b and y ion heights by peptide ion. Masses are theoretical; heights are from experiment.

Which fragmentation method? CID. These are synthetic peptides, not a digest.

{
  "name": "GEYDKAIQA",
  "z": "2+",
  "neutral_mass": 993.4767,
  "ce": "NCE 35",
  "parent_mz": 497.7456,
  "ms2": {"187.071": [87, "b(2)"],"218.114": [134, "y(2)"],"297.132": [3, "b(5)^2"],"323.182": [1, "y(6)^2"],"331.198": [24, "y(3)"],"350.135": [33, "b(3)"],"389.193": [78, "b(7)^2"],"402.235": [15, "y(4)"],"404.714": [79, "y(7)^2"],"453.222": [999, "b(8)^2"],"465.162": [32, "b(4)"],"469.235": [2, "y(8)^2"],"530.330": [19, "y(5)"],"593.257": [47, "b(5)"],"645.357": [70, "y(6)"],"664.294": [45, "b(6)"],"777.378": [433, "b(7)"],"808.420": [198, "y(7)"],"905.436": [23, "b(8)"]}
}

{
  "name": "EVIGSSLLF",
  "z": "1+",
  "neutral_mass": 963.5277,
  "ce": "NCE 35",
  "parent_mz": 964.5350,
  "ms2": {"279.170": [6, "y(2)"],"342.202": [15, "b(3)"],"392.254": [4, "y(3)"],"399.224": [21, "b(4)"],"479.286": [14, "y(4)"],"486.256": [26, "b(5)"],"566.318": [25, "y(5)"],"573.288": [84, "b(6)"],"623.340": [91, "y(6)"],"686.372": [535, "b(7)"],"736.424": [353, "y(7)"],"799.456": [999, "b(8)"],"835.492": [5, "y(8)"]}
}

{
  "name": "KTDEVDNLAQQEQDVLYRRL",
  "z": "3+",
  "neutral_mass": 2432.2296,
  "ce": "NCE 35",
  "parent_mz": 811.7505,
  "ms2": {"230.150": [6, "b(2)"],"287.148": [3, "b(5)^2"],"288.203": [3, "y(2)"],"344.661": [4, "b(6)^2"],"345.177": [28, "b(3)"],"360.729": [2, "y(5)^2"],"401.682": [4, "b(7)^2"],"410.264": [150, "y(6)^2"],"444.304": [4, "y(3)"],"458.225": [6, "b(8)^2"],"467.777": [5, "y(7)^2"],"474.219": [10, "b(4)"],"493.743": [1, "b(9)^2"],"531.806": [41, "y(8)^2"],"573.288": [40, "b(5)"],"596.328": [21, "y(9)^2"],"607.367": [3, "y(4)"],"621.802": [11, "b(11)^2"],"688.315": [115, "b(6)"],"720.452": [10, "y(5)"],"724.386": [55, "y(11)^2"],"750.352": [9, "b(13)^2"],"759.905": [148, "y(12)^2"],"802.358": [36, "b(7)"],"816.447": [26, "y(13)^2"],"819.520": [66, "y(6)"],"873.468": [478, "y(14)^2"],"913.942": [8, "b(16)^2"],"915.442": [43, "b(8)"],"930.982": [267, "y(15)^2"],"934.547": [3, "y(7)"],"980.516": [277, "y(16)^2"],"986.479": [17, "b(9)"],"1045.037": [372, "y(17)^2"],"1062.605": [22, "y(8)"],"1073.524": [9, "b(18)^2"],"1102.551": [561, "y(18)^2"],"1151.575": [6, "b(19)^2"],"1153.075": [999, "y(19)^2"],"1242.596": [1, "b(11)"],"1371.639": [8, "b(12)"],"1614.724": [16, "b(14)"],"1713.793": [2, "b(15)"]}
}

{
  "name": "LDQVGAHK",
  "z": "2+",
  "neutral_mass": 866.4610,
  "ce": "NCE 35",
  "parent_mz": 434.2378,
  "ms2": {"147.113": [162, "y(1)"],"229.118": [273, "b(2)"],"256.153": [60, "y(5)^2"],"284.172": [221, "y(2)"],"320.182": [603, "y(6)^2"],"355.209": [294, "y(3)"],"357.177": [914, "b(3)"],"361.185": [235, "b(7)^2"],"377.696": [788, "y(7)^2"],"412.230": [999, "y(4)"],"456.245": [204, "b(4)"],"511.299": [716, "y(5)"],"513.267": [74, "b(5)"],"584.304": [173, "b(6)"],"639.357": [643, "y(6)"],"721.363": [131, "b(7)"],"754.384": [305, "y(7)"]}
}

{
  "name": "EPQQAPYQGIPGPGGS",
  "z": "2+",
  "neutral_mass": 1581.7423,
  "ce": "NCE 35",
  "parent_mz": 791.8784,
  "ms2": {"227.103": [1, "b(2)"],"317.146": [46, "y(4)"],"355.161": [2, "b(3)"],"374.167": [9, "y(5)"],"471.220": [805, "y(6)"],"483.220": [10, "b(4)"],"554.257": [73, "b(5)"],"584.304": [15, "y(7)"],"641.325": [61, "y(8)"],"651.310": [8, "b(6)"],"769.384": [105, "y(9)"],"814.373": [34, "b(7)"],"932.447": [9, "y(10)"],"942.432": [66, "b(8)"],"999.453": [12, "b(9)"],"1029.500": [109, "y(11)"],"1100.537": [6, "y(12)"],"1112.537": [999, "b(10)"],"1209.590": [7, "b(11)"],"1228.596": [2, "y(13)"],"1266.611": [23, "b(12)"],"1356.654": [2, "y(14)"],"1453.707": [1, "y(15)"]}
}

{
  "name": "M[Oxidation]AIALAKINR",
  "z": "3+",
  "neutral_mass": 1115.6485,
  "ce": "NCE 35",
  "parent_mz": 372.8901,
  "ms2": {"145.085": [3, "y(2)^2"],"175.119": [50, "y(1)"],"201.627": [64, "y(3)^2"],"219.080": [128, "b(2)"],"289.162": [65, "y(2)"],"301.193": [446, "y(5)^2"],"332.164": [93, "b(3)"],"357.735": [387, "y(6)^2"],"358.212": [387, "b(7)^2"],"393.253": [984, "y(7)^2"],"402.246": [199, "y(3)"],"403.201": [91, "b(4)"],"414.754": [9, "b(8)^2"],"449.795": [999, "y(8)^2"],"485.314": [586, "y(9)^2"],"516.285": [62, "b(5)"],"530.341": [75, "y(4)"],"587.322": [22, "b(6)"],"601.378": [14, "y(5)"],"714.462": [7, "y(6)"],"715.417": [4, "b(7)"],"785.499": [1, "y(7)"]}
}